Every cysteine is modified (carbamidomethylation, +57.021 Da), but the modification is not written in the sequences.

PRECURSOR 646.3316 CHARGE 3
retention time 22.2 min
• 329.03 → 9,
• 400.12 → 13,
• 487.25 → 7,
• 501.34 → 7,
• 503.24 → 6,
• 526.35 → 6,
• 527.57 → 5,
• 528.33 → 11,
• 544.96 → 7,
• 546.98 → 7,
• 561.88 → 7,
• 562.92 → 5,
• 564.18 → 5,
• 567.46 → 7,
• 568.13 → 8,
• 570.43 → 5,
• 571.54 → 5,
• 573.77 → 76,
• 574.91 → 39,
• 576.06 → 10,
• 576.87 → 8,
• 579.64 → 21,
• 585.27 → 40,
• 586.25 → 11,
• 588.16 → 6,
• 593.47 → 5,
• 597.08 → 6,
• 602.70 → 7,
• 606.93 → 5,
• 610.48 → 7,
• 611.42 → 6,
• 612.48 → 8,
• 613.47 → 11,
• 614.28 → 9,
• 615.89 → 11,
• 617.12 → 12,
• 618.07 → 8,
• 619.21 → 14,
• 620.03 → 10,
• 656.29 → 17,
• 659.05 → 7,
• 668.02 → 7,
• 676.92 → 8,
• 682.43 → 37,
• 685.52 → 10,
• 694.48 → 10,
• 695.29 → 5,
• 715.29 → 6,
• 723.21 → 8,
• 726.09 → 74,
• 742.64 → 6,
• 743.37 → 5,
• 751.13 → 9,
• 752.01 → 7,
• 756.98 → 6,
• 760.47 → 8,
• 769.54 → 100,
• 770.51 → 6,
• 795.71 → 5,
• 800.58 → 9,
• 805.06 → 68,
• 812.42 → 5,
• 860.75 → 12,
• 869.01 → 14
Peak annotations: 585.27 (y(5)), 656.29 (y(6)), 812.42 (y(7)), 526.35 (y(10)++), 682.43 (y(13)++), 726.09 (y(14)++), 769.54 (y(15)++), 805.06 (y(16)++), 869.01 (y(17)++), 579.64 (y(17)+++), 329.03 (b(3)), 400.12 (b(4)), 487.25 (b(5)), 676.92 (b(14)++), 760.47 (y(15)-H2O++), 586.25 (y(5) isotope)
Putative peptide: AEQASSSKPPAAK(fo)APQQGR 80%
Observed mass: 1935.973 Da

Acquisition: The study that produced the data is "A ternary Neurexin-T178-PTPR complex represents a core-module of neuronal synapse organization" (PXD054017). The study covers Mus musculus and Rattus norvegicus. Sample details: material: brain membrane fraction; genotype: NRX3 knockout; treatment: affinity purification with anti-NRX3; method: Orbitrap Elite, CID top10. The proteins underwent trypsin digestion. Note that fragmentation was by CID. Fragments were measured at unit resolution, so match them within 0.5 m/z.